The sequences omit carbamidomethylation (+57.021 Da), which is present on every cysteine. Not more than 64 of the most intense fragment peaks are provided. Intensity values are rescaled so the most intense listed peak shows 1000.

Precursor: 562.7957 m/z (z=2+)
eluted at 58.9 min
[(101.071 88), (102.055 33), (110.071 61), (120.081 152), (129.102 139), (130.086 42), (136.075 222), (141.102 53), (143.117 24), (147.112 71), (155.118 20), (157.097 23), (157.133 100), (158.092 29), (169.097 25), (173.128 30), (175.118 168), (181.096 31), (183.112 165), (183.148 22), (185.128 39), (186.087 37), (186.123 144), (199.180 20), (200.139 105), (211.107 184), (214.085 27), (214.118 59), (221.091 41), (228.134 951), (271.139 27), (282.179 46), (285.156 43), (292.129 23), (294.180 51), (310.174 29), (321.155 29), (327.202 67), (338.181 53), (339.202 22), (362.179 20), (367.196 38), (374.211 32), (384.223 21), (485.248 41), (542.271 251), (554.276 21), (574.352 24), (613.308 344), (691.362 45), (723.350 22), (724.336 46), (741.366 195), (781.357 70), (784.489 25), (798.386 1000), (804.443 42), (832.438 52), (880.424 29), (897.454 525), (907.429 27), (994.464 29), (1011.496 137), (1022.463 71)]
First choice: LNVGQAGFYR [almost certain, 99%]
Calculated mass: 1123.5774 Da; Precursor mass error: -0.5 ppm; Source protein: Aminopeptidase (AXG93_1193s1200, A0A176WNE6); Position in protein: 587-596; Organism: Marchantia polymorpha; Order taken from the database: none
Fragment assignments: 175.12 y1 | 338.18 y2 | 485.25 y3 | 542.27 y4 | 613.31 y5 | 741.37 y6 | 798.39 y7 | 897.45 y8 | 1011.50 y9 | 228.13 b2 | 327.20 b3 | 384.22 b4 | 158.09 y1-NH3 | 321.16 y2-NH3 | 724.34 y6-NH3 | 781.36 y7-NH3 | 880.42 y8-NH3 | 994.46 y9-NH3 | 211.11 b2-NH3 | 310.17 b3-NH3 | 367.20 b4-NH3 | 200.14 a2 | 554.28 precursor-NH3++ | 129.10 int VG-CO | 157.10 int VG | 186.09 int GQ | 186.12 int NV-CO | 214.12 int NV | 271.14 int NVG | 285.16 int VGQ | 101.07 immonium Q | 120.08 immonium F | 136.08 immonium Y

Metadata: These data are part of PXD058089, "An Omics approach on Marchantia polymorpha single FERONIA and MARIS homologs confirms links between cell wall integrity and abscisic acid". Derived from Marchantia polymorpha. Recorded for this sample: run type: fraction series; material: thallus with rhizoids; pooled conditions: Tak-1, Tak-2, Mpfer-1, Mpmri-1; extract: strong cation exchange fractionation; fraction: SCX fraction 8. Protein digestion was performed with trypsin. Acquired on Q Exactive Plus with HCD.